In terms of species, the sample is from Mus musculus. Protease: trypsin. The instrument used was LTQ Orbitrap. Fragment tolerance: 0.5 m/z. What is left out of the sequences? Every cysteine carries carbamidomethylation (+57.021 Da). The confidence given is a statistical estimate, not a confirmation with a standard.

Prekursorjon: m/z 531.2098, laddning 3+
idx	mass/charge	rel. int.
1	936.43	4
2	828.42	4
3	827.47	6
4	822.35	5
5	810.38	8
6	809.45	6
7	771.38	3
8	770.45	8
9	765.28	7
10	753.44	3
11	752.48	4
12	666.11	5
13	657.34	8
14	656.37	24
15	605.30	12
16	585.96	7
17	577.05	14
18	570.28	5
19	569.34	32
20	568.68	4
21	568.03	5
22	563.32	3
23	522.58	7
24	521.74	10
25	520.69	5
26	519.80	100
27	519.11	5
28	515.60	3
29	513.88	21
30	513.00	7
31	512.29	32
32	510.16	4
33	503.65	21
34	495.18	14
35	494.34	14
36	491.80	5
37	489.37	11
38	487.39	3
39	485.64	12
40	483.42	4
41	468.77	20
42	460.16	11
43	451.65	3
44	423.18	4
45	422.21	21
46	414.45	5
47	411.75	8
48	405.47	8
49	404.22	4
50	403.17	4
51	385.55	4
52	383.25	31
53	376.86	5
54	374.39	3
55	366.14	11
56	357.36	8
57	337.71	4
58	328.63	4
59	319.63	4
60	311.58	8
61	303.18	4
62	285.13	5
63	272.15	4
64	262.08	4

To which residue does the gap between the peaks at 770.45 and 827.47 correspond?
A residue mass of 57.02, that of glycine (G), matches the observed gap of 57.02.

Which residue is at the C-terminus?
R, that is, arginine.

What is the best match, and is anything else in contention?
RSCSNCGNSFCSR - 99%

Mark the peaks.
422.21: y3; 569.34: y4; 656.37: y5; 770.45: y6; 827.47: y7; 414.45: y7++; 494.34: y8++; 605.30: b5; 765.28: b6; 383.25: b6++; 822.35: b7; 411.75: b7++; 936.43: b8; 468.77: b8++; 512.29: b9++; 810.38: y7-NH3; 405.47: y7-H2O++; 423.18: y3 isotope; 570.28: y4 isotope; 657.34: y5 isotope; 771.38: y6 isotope; 828.42: y7 isotope